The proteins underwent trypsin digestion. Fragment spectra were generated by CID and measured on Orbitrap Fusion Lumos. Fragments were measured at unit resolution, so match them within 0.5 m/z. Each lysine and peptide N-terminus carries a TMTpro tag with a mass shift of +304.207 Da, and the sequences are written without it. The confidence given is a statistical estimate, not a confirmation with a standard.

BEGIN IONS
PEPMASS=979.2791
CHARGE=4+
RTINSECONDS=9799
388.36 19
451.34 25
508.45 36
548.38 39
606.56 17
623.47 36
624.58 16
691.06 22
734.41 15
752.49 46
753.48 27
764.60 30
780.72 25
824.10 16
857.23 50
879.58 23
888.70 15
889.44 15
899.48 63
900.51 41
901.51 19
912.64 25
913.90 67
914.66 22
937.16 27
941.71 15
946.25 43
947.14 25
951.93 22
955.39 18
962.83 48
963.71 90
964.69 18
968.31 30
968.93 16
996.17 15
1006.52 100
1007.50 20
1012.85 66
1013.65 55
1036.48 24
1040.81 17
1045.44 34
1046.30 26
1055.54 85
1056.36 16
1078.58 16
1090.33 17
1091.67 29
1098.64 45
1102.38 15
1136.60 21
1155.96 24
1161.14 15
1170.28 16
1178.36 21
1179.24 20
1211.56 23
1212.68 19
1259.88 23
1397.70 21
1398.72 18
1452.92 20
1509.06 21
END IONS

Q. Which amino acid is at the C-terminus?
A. The residue is lysine (K).

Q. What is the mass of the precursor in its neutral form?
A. 3913.087 Da, calculated as (m/z − 1.00728) × 4.

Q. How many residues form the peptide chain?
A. 27 amino acid residues.

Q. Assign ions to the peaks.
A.
mz,ion
451.34,y_1
508.45,y_2
548.38,b_2
623.47,y_3
624.58,y_3 13C
752.49,y_4
753.48,y_4 13C
780.72,y_8(2+)
824.10,y_9(2+)
857.23,b_13(2+)
888.70,y_10(2+)
899.48,y_5
900.51,y_5 13C
912.64,b_6
913.90,b_14(2+)
946.25,y_11(2+)
1012.85,b_16(2+)
1045.44,y_13(2+)
1178.36,b_19(2+)
1397.70,b_11
1398.72,b_11 13C

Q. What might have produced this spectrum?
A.
  QDPPGIDLASVEWLVVDESDKLFEDGK | 0.99

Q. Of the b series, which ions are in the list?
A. b2, b6, b11, b13, b14, b16 and b19.